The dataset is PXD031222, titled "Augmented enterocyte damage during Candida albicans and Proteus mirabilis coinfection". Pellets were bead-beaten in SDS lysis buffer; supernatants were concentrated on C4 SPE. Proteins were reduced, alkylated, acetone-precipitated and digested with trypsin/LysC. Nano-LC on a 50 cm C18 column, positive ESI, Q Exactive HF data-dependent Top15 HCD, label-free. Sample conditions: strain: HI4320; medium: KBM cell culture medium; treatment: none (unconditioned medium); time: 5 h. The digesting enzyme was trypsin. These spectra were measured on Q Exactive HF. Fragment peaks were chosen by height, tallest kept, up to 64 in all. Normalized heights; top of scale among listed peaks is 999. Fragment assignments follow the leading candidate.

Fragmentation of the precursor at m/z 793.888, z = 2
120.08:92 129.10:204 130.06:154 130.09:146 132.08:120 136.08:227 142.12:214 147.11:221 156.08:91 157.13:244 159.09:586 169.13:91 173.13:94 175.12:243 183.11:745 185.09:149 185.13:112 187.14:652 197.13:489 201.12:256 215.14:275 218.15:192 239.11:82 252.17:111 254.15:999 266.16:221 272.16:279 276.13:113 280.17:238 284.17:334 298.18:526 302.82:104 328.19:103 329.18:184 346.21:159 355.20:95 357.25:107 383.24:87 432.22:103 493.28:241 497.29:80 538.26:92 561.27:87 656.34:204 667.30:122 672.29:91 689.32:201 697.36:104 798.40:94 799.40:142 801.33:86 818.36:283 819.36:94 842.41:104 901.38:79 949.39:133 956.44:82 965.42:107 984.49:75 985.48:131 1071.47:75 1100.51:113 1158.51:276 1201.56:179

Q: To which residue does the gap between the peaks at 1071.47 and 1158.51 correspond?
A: The peaks are 87.04 apart, matching serine (S) with residue mass 87.03.

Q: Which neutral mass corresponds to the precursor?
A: By the relation M = (m/z − 1.00728) × 2, M is 1585.761 Da.

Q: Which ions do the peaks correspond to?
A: 120.08 -> Imm-F, 129.10 -> y1-H2O, 130.09 -> y1-NH3, 136.08 -> Imm-Y, 147.11 -> y1, 187.14 -> a2, 197.13 -> b2-H2O, 201.12 -> y2-NH3, 215.14 -> b2, 218.15 -> y2, 298.18 -> b3-H2O, 328.19 -> y3-H2O, 329.18 -> y3-NH3, 346.21 -> y3, 493.28 -> y4, 656.34 -> y5, 842.41 -> y7, 956.44 -> y8, 1071.47 -> y9, 1158.51 -> y10

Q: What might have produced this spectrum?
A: ITTLSDNGEYFQAK
Confidence: 0.99
Could also be: n/a
Probably co-isolated: IGETHEGSATM(+15.99)DWMEQEQER/3 at m/z 794.00, with 175.12 -> y1, 432.22 -> y3, 538.26 -> b5, 561.27 -> y4, 667.30 -> b6, 689.32 -> y5, 818.36 -> y6